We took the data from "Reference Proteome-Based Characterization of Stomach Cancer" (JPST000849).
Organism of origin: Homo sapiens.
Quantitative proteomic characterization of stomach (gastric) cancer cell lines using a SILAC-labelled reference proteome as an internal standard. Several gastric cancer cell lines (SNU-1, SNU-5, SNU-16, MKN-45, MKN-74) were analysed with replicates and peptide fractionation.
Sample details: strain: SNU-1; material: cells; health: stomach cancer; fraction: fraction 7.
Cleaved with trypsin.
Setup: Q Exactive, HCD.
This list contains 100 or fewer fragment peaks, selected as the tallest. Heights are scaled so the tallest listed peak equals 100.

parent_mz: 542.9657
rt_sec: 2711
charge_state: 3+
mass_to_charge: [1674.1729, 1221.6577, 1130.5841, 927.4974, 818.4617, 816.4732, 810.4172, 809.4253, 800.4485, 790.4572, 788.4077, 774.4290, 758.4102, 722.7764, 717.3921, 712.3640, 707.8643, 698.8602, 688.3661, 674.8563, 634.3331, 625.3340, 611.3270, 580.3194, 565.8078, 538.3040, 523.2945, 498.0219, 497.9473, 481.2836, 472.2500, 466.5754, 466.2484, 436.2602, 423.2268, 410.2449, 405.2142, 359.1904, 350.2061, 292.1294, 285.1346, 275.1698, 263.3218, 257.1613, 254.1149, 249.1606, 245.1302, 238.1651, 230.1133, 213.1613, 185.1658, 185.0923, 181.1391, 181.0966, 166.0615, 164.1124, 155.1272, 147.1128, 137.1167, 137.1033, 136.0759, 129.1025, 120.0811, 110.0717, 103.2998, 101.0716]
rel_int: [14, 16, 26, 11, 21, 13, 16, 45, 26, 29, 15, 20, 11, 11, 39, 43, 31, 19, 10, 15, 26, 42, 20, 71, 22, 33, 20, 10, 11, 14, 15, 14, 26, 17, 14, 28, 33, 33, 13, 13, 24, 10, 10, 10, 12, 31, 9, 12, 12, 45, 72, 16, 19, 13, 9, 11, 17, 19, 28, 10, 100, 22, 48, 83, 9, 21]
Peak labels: 181.1391 is y1+ +R[Label:13C(6)], 238.1651 is y2+ +G, 436.2602 is y4+ +PT, 523.2945 is y5+ +S, 580.3194 is y6+ +G, 359.1904 is y7++ +H, 788.4077 is y8+ +A, 1130.5841 is y11+ +TQL, 565.8078 is y11++, 634.3331 is y12++ +H, 423.2268 is y12+++, 707.8643 is y13++ +F, 472.2500 is y13+++, 213.1613 is b2+ +LV, 164.1124 is y1-NH3+, 625.3340 is y12-H2O++, 698.8602 is y13-H2O++, 185.1658 is a2+, 101.0716 is Imm-Q, 110.0717 is Imm-H, 120.0811 is Imm-F
Peptide: LVFHTQLAHGSPTGR[Label:13C(6)]
Match probability: 99%
Modified residues: a heavy SILAC label on R15
Mass error: +1.2 ppm
Share of listed intensity explained: 42%
Bond coverage: 10 of 14
Taxon: Homo sapiens